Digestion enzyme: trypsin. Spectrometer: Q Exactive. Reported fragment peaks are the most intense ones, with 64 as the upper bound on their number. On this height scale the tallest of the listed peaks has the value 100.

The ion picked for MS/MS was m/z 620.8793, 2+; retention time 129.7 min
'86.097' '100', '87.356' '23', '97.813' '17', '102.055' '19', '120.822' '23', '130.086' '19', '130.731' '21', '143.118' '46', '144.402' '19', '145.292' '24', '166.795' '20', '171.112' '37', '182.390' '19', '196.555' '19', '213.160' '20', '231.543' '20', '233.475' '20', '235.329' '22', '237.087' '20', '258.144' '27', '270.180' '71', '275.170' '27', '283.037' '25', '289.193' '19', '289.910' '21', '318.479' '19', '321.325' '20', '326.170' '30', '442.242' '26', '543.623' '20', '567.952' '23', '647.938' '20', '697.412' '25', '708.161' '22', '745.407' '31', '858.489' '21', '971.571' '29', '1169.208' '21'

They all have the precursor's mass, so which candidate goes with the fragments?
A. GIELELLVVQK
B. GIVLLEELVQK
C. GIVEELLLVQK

Answer: B

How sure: almost certain, 99%
Peak identities:
ion	m/z
y2	275.170
y6	745.407
y7	858.489
y8	971.571
b2	171.112
b3	270.180
y1-17	130.086
y2-17	258.144
a2	143.118
internal IV	213.160
L/I immonium	86.097
E immonium	102.055